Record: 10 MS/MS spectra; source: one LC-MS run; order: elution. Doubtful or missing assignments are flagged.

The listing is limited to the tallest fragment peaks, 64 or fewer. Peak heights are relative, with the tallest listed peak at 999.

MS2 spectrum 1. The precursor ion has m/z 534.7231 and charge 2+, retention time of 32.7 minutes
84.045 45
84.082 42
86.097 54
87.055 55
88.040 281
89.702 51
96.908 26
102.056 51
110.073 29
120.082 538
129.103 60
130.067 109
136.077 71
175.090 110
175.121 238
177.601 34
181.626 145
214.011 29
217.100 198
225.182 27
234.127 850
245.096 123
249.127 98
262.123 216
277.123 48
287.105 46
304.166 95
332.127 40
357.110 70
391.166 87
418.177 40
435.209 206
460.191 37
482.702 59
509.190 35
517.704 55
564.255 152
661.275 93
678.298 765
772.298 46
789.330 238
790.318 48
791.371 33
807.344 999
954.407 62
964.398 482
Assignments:
* 175.121 = y1 +R
* 304.166 = y2 +E
* 435.209 = y3 +M
* 564.255 = y4 +E
* 678.298 = y5 +N
* 807.344 = y6 +E
* 954.407 = y7 +F
* 262.123 = b2 +NF
* 391.166 = b3 +E
* 418.177 = y3-NH3
* 661.275 = y5-NH3
* 789.330 = y6-H2O
* 790.318 = y6-NH3
* 245.096 = b2-NH3
* 87.055 = a1
* 234.127 = a2
* 249.127 = FE-CO internal
* 277.123 = FE internal
* 84.045 = immonium E-H2O
* 102.056 = immonium E
* 120.082 = immonium F
Putative peptide: NFENEMER
Conf.: almost certain, 99%
Runners-up: n/a
Molecular formula: C43H65N13O17S; Calculated mass: 1067.4342 Da; Mass error: -2.4 ppm; Observed mass: 1067.432 Da

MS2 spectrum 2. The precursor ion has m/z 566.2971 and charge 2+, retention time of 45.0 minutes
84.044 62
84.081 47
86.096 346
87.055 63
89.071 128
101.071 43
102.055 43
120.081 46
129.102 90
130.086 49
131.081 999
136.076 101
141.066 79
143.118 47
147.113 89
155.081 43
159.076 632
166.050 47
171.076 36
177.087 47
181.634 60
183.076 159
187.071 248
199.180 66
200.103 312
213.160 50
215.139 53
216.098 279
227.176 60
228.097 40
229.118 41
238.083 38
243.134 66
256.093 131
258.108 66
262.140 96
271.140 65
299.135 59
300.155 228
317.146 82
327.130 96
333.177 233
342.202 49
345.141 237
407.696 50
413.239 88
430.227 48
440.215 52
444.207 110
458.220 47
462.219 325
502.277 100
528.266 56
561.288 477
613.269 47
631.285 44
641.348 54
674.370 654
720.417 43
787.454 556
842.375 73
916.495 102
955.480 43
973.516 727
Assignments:
* 147.113 = y1 +K
* 262.140 = y2 +D
* 333.177 = y3 +A
* 462.219 = y4 +E
* 561.288 = y5 +V
* 674.370 = y6 +L
* 787.454 = y7 +I
* 916.495 = y8 +E
* 973.516 = y9 +G
* 159.076 = b2 +SA
* 216.098 = b3 +G
* 345.141 = b4 +E
* 458.220 = b5 +I
* 129.102 = y1-H2O
* 130.086 = y1-NH3
* 444.207 = y4-H2O
* 141.066 = b2-H2O
* 327.130 = b4-H2O
* 440.215 = b5-H2O
* 131.081 = a2
* 317.146 = a4
* 430.227 = a5
* 187.071 = GE internal
* 199.180 = IL-CO internal
* 213.160 = LV internal
* 215.139 = EI-CO internal
* 227.176 = IL internal
* 229.118 = VE internal
* 243.134 = EI internal
* 258.108 = AGE internal
* 300.155 = GEI internal
* 342.202 = LVE internal
* 413.239 = GEIL internal
* 84.044 = immonium E-H2O
* 84.081 = immonium K-NH3
* 86.096 = immonium L/I
* 102.055 = immonium E
Putative peptide: SAGEILVEADK
Conf.: almost certain, 99%
Runners-up: n/a
Molecular formula: C48H82N12O19; Calculated mass: 1130.5819 Da; Mass error: -2.0 ppm; From protein: Allene oxide synthase, chloroplastic (CYP74A, Q96242); Location: 292-302; Species: Arabidopsis thaliana; Observed mass: 1130.580 Da

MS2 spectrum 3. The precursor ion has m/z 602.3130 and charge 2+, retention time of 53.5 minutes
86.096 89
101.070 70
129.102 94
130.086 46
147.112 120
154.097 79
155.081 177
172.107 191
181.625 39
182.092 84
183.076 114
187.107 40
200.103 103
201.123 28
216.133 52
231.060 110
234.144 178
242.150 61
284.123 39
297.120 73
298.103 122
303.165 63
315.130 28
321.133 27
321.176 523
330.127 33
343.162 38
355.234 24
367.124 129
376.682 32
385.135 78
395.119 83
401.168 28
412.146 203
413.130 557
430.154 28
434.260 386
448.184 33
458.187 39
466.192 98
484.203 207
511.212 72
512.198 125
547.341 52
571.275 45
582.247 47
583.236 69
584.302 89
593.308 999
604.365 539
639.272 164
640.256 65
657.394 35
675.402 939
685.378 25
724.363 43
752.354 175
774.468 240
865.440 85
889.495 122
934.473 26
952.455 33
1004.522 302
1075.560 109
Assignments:
* 147.112 = y1 +K
* 234.144 = y2 +S
* 321.176 = y3 +S
* 434.260 = y4 +I
* 547.341 = y5 +I
* 604.365 = y6 +G
* 675.402 = y7 +A
* 774.468 = y8 +V
* 889.495 = y9 +D
* 1004.522 = y10 +D
* 1075.560 = y11 +A
* 200.103 = b2 +QA
* 315.130 = b3 +D
* 430.154 = b4 +D
* 129.102 = y1-H2O
* 130.086 = y1-NH3
* 216.133 = y2-H2O
* 303.165 = y3-H2O
* 657.394 = y7-H2O
* 182.092 = b2-H2O
* 183.076 = b2-NH3
* 297.120 = b3-H2O
* 298.103 = b3-NH3
* 412.146 = b4-H2O
* 413.130 = b4-NH3
* 511.212 = b5-H2O
* 512.198 = b5-NH3
* 582.247 = b6-H2O
* 583.236 = b6-NH3
* 639.272 = b7-H2O
* 640.256 = b7-NH3
* 752.354 = b8-H2O
* 865.440 = b9-H2O
* 101.070 = a1
* 172.107 = a2
* 593.308 = prec-H2O²⁺
* 201.123 = IS internal
* 231.060 = DD internal
* 242.150 = AGI internal
* 330.127 = DDV internal
* 343.162 = DVAG internal
* 355.234 = AGII internal
* 401.168 = ADDV internal
* 86.096 = immonium L/I
Putative peptide: QADDVAGIISSK
Conf.: almost certain, 99%
Runners-up: n/a
Molecular formula: C50H86N14O20; Calculated mass: 1202.6143 Da; Mass error: -2.4 ppm; Observed mass: 1202.611 Da

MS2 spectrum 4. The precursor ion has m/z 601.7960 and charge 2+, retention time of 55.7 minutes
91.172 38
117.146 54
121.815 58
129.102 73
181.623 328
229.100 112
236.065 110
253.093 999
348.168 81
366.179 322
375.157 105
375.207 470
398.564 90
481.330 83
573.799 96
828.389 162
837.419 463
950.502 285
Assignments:
* 375.207 = y3 +PMK
* 837.419 = y7
* 950.502 = y8 +I
* 253.093 = b2 +DH
* 366.179 = b3 +I
* 828.389 = b7
* 129.102 = y1-H2O
* 348.168 = b3-H2O
* 229.100 = PM internal
Putative peptide: DHIFSVEPMK
Conf.: more likely than not, 80%
Runners-up: n/a
Observed mass: 1201.577 Da

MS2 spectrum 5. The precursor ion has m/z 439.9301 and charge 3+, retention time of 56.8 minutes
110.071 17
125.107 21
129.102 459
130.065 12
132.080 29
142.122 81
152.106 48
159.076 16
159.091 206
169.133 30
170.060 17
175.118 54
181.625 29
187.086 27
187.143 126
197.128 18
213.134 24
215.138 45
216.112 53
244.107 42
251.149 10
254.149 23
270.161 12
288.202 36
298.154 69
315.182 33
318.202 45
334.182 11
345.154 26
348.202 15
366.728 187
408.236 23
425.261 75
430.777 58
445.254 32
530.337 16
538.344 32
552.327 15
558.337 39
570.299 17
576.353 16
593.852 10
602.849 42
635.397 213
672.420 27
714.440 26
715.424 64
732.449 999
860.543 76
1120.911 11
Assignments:
* 175.118 = y1 +R
* 288.202 = y2 +I
* 425.261 = y3 +H
* 213.134 = y3²⁺
* 538.344 = y4 +L
* 635.397 = y5 +P
* 318.202 = y5²⁺
* 732.449 = y6 +P
* 366.728 = y6²⁺
* 860.543 = y7 +K
* 430.777 = y7²⁺
* 552.327 = y9²⁺ +GW
* 602.849 = y10²⁺ +T
* 215.138 = b2 +LT
* 408.236 = y3-NH3
* 715.424 = y6-NH3
* 197.128 = b2-H2O
* 254.149 = b3-H2O
* 187.143 = a2
* 159.076 = TG internal
* 216.112 = GW-CO internal
* 244.107 = GW internal
* 251.149 = LH internal
* 315.182 = WK internal
* 345.154 = TGW internal
* 348.202 = PLH internal
* 445.254 = PPLH internal
* 558.337 = PPLHI internal
* 110.071 = immonium H
* 159.091 = immonium W
Putative peptide: LTGWKPPLHIR
Conf.: almost certain, 99%
Runners-up: n/a
Molecular formula: C63H100N18O13; Calculated mass: 1316.7717 Da; Mass error: -2.5 ppm; From protein: DEAD-box ATP-dependent RNA helicase 35 (RH35, Q9LU46); Location: 108-118; Species: Arabidopsis thaliana; Observed mass: 1316.768 Da

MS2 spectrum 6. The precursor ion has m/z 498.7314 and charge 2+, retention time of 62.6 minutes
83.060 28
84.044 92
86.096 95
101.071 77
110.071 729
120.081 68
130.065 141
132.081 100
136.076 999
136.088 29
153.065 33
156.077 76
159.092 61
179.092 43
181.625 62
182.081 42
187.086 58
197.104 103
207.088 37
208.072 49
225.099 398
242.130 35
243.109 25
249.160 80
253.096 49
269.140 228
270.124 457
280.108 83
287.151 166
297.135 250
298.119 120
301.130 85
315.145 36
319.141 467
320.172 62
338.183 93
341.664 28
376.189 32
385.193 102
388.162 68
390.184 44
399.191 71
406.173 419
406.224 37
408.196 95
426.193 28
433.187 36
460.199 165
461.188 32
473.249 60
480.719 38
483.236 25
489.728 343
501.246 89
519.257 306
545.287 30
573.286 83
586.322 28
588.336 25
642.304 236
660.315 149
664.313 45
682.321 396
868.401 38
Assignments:
* 182.081 = y1 +Y
* 319.141 = y2 +H
* 406.173 = y3 +S
* 519.257 = y4 +L
* 682.321 = y5 +Y
* 341.664 = y5²⁺
* 868.401 = y6 +W
* 315.145 = b2 +QW
* 408.196 = b6²⁺
* 301.130 = y2-H2O
* 388.162 = y3-H2O
* 501.246 = y4-H2O
* 664.313 = y5-H2O
* 297.135 = b2-H2O
* 298.119 = b2-NH3
* 460.199 = b3-H2O
* 461.188 = b3-NH3
* 573.286 = b4-H2O
* 660.315 = b5-H2O
* 399.191 = b6-H2O²⁺
* 101.071 = a1
* 287.151 = a2
* 489.728 = prec-H2O²⁺
* 197.104 = SH-CO internal
* 207.088 = SH-H2O internal
* 225.099 = SH internal
* 320.172 = LSH-H2O internal
* 338.183 = LSH internal
* 84.044 = immonium Q-NH3
* 86.096 = immonium L/I
* 110.071 = immonium H
* 136.076 = immonium Y
* 159.092 = immonium W
Putative peptide: QWYLSHY
Conf.: almost certain, 99%
Runners-up: n/a
Molecular formula: C49H61N11O12; Calculated mass: 995.4501 Da; Mass error: -1.9 ppm; From protein: Small ribosomal subunit protein eS8z (RPS8A, Q93VG5); Location: 112-118; Species: Arabidopsis thaliana; Observed mass: 995.448 Da

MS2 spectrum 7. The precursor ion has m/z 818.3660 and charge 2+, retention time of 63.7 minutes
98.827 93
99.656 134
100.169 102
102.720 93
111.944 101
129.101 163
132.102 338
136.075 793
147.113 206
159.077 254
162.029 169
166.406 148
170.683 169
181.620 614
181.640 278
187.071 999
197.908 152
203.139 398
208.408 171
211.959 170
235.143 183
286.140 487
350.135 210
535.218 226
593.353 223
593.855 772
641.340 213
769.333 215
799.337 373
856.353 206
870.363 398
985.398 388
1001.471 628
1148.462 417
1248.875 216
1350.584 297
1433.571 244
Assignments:
* 132.102 = y1 +L
* 203.139 = y2 +A
* 1001.471 = y9
* 1350.584 = y12 +YAD
* 187.071 = b2 +GE
* 286.140 = b3 +V
* 159.077 = a2
* 350.135 = YAD internal
* 136.075 = immonium Y
Putative peptide: GEVYADPNHASYEAL
Conf.: more likely than not, 80%
Runners-up: n/a
Observed mass: 1634.717 Da

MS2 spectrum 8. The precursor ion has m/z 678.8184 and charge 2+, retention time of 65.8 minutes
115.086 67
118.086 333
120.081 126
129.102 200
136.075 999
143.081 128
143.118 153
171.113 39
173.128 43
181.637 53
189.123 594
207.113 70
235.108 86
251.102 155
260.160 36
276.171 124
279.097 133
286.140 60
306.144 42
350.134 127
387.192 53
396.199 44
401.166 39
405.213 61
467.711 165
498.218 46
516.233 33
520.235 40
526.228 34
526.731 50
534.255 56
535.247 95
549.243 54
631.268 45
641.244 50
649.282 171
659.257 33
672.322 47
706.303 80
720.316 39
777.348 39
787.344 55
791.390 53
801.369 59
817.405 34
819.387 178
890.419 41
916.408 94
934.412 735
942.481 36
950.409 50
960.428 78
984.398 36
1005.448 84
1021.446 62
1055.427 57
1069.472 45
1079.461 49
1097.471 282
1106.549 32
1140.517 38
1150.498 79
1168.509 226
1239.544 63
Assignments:
* 118.086 = y1 +V
* 189.123 = y2 +A
* 260.160 = y3 +A
* 276.171 = b2 +FK
* 405.213 = b3 +E
* 534.255 = b4 +E
* 649.282 = b5 +D
* 706.303 = b6 +G
* 819.387 = b7 +I
* 934.412 = b8 +D
* 467.711 = b8²⁺
* 1097.471 = b9 +Y
* 549.243 = b9²⁺
* 1168.509 = b10 +A
* 1239.544 = b11 +A
* 171.113 = y2-H2O
* 520.235 = y5-H2O
* 631.268 = b5-H2O
* 801.369 = b7-H2O
* 916.408 = b8-H2O
* 1079.461 = b9-H2O
* 1150.498 = b10-H2O
* 791.390 = a7
* 1140.517 = a10
* 115.086 = AA-CO internal
* 143.081 = AA internal
* 207.113 = YA-CO internal
* 235.108 = YA internal
* 251.102 = DY-CO internal
* 279.097 = DY internal
* 286.140 = DGI internal
* 306.144 = YAA internal
* 350.134 = DYA internal
* 401.166 = DGID internal
* 120.081 = immonium F
* 136.075 = immonium Y
Putative peptide: FKEEDGIDYAAV
Conf.: almost certain, 99%
Runners-up: n/a
Molecular formula: C61H89N13O22; Calculated mass: 1355.6245 Da; Mass error: -1.7 ppm; Observed mass: 1355.622 Da

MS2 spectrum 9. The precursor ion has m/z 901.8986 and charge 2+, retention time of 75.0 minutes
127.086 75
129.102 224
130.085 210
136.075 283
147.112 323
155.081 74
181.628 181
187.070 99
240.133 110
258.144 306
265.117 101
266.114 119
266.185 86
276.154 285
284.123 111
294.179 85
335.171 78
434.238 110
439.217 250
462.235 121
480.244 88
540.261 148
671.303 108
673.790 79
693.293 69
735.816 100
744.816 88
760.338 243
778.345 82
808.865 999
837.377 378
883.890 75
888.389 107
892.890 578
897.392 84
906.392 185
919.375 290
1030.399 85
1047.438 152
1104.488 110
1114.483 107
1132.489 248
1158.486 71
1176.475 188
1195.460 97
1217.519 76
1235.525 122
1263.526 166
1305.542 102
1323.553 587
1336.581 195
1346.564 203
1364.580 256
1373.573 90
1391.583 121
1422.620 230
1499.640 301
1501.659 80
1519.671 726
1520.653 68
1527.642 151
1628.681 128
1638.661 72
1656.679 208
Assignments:
* 147.112 = y1 +K
* 276.154 = y2 +E
* 439.217 = y3 +Y
* 540.261 = y4 +T
* 671.303 = y5 +M
* 919.375 = y7 +PE[+21.9819]
* 1047.438 = y8 +Q
* 1176.475 = y9 +E
* 1323.553 = y10 +F
* 1422.620 = y11 +V
* 1519.671 = y12 +P
* 760.338 = y12²⁺
* 808.865 = y13²⁺ +P
* 837.377 = y14²⁺ +G
* 187.070 = b2 +EG
* 284.123 = b3 +P
* 480.244 = b5 +PV
* 1132.489 = b10
* 1263.526 = b11 +M
* 1364.580 = b12 +T
* 1527.642 = b13 +Y
* 1656.679 = b14 +E
* 129.102 = y1-H2O
* 130.085 = y1-NH3
* 258.144 = y2-H2O
* 1305.542 = y10-H2O
* 1501.659 = y12-H2O
* 266.114 = b3-H2O
* 462.235 = b5-H2O
* 1114.483 = b10-H2O
* 1346.564 = b12-H2O
* 1638.661 = b14-H2O
* 1104.488 = a10
* 1235.525 = a11
* 1336.581 = a12
* 1499.640 = a13
* 1628.681 = a14
* 892.890 = prec-H2O²⁺
* 127.086 = GP-CO internal
* 155.081 = GP internal
* 265.117 = TY internal
* 294.179 = PPV internal
* 136.075 = immonium Y
Putative peptide: EGPPVFEQPEMTYEK plus a sodium ion in place of a proton (+21.982 Da), site not determined
Conf.: highly likely, 90%
Runners-up: n/a
Observed mass: 1801.783 Da

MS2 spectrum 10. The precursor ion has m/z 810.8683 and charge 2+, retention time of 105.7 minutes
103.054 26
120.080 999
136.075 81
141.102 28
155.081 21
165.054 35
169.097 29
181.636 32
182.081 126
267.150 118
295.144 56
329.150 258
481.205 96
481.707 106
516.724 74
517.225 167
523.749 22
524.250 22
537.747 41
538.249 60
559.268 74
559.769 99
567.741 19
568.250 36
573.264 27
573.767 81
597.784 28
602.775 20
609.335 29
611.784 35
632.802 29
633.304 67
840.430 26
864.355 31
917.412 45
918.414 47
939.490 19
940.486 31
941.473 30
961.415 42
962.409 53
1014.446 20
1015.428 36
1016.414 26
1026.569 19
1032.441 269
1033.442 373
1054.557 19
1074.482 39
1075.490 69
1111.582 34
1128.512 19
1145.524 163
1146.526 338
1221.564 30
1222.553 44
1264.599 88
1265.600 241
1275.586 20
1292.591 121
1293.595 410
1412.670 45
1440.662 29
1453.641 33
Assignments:
* 182.081 = y1 +Y
* 329.150 = y2 +F
* 169.097 = b2 +AP
* 917.412 = b8
* 1032.441 = b9 +D
* 516.724 = b9²⁺
* 1145.524 = b10 +L
* 573.264 = b10²⁺
* 1292.591 = b11 +F
* 481.205 = b5-H2O
* 141.102 = a2
* 1264.599 = a11
* 267.150 = FF-CO internal
* 295.144 = FF internal
* 120.080 = immonium F
* 136.075 = immonium Y
* 918.414 = b8 13C
Putative peptide: APTNDRFDDLFFY
Conf.: almost certain, 99%
Runners-up: n/a
Molecular formula: C76H101N17O23; Calculated mass: 1619.7256 Da; Mass error: -2.2 ppm; Observed mass: 1619.722 Da

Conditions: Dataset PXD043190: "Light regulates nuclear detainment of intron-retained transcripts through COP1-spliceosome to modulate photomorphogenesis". Source species: Arabidopsis thaliana. The sample: genotype: DCS2 overexpression (YFP tag); treatment: immunoprecipitation bait DCS2 (YFP tag). For digestion, trypsin was used. Recorded with HCD fragmentation (instrument: Orbitrap Fusion).